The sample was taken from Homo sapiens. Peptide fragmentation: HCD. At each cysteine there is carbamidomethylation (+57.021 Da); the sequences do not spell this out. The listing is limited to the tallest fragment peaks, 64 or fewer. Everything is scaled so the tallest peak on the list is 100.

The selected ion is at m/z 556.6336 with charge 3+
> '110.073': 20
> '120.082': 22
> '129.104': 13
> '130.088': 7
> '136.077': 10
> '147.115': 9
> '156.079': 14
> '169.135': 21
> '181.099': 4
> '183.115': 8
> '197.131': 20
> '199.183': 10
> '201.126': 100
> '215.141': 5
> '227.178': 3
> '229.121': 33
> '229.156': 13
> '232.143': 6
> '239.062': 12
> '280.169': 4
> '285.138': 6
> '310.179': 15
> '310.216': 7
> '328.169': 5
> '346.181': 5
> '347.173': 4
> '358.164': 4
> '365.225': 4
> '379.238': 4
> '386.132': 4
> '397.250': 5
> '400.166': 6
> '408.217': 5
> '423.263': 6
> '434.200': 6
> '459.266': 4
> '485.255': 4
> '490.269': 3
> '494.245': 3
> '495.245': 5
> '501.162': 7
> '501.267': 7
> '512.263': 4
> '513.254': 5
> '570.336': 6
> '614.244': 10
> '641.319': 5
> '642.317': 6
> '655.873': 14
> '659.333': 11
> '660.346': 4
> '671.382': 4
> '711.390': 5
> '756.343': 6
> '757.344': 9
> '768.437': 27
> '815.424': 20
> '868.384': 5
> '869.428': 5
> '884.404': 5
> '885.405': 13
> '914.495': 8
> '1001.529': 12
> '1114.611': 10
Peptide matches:
  DLEPVLSVGVFNNKH | 99%
Precursor mass error: +6.6 ppm
Matched intensity: 53%
Bonds covered: 9 of 14
Protein match: Torsin-1B (TOR1B, O14657)
Residues: 242-256
Taxon: Homo sapiens
Observed mass: 1666.879 Da
Peak assignments: imm H 110.073 | imm F 120.082 | y(1) 156.079 | int(PV-CO) 169.135 | int(PV) 197.131 | a(2) 201.126 | b(2) 229.121 | int(PVL) 310.216 | b(3) 358.164 | int(PVLS) 397.250 | y(7)²⁺ 408.217 | y(9)²⁺ 501.267 | y(4) 512.263 | y(12)²⁺ 655.873 | y(5) 659.333 | y(13)-H2O²⁺ 711.390 | y(7) 815.424 | y(8) 914.495 | y(9) 1001.529 | y(10) 1114.611